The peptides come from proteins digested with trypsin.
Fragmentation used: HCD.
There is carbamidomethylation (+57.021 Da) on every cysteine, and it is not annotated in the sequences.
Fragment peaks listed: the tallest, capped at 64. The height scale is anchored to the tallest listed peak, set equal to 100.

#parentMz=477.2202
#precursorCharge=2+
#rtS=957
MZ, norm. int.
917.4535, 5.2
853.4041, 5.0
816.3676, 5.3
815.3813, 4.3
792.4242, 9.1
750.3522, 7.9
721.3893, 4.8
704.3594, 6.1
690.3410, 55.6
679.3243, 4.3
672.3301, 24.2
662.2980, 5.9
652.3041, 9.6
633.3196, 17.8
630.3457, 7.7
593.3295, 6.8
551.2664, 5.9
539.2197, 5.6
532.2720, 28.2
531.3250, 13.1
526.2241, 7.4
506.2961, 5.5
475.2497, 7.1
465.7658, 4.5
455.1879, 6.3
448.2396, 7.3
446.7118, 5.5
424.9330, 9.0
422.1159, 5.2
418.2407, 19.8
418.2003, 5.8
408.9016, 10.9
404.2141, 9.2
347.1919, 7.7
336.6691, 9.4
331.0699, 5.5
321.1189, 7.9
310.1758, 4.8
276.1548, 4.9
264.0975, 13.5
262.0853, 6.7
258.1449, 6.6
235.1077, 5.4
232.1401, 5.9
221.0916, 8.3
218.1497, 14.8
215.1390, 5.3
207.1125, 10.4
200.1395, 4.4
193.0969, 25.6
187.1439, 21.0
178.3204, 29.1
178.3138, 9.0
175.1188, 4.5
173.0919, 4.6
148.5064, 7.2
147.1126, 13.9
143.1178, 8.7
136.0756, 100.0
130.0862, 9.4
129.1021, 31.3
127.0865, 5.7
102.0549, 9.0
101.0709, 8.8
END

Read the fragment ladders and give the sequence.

Precursor m/z 477.2202, charge 2+, neutral mass 952.426 Da.

Reading the y ions from the C-terminus, with water plus a proton (19.018) as the start:
y1 147.1126: +128.0948 = K
y2 218.1497: +71.0371 = A
y3 347.1919: +129.0422 = E
y4 404.2141: +57.0222 = G
y5 475.2497: +71.0356 = A
y6 532.2720: +57.0223 = G
y7 633.3196: +101.0476 = T
y8 690.3410: +57.0214 = G
y9 853.4041: +163.0631 = Y
Delta mass, final y ion to intact peptide (MH+): 100.03 = G with the terminal +43.01

The b-ion series, read from the N-terminus, with a start of 1.007 (one proton):
b? 264.0975: +263.0902 = an unassigned stretch
b? 321.1189: +57.0214 = G

The sequence assigned to this spectrum is (carb)-GYGTGAGEAK, and its computed mass is 952.425 Da.

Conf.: probable
Matched peaks:
102.0549,Imm-E
129.1021,y1-H2O
130.0862,y1-NH3
136.0756,Imm-Y
147.1126,y1
193.0969,int YG-CO
200.1395,y2-H2O
218.1497,y2
221.0916,int YG
264.0975,b2
321.1189,b3
336.6691,y8-H2O(2+)
347.1919,y3
404.2141,y4
418.2003,y9-H2O(2+)
475.2497,y5
532.2720,y6
633.3196,y7
672.3301,y8-H2O
690.3410,y8
853.4041,y9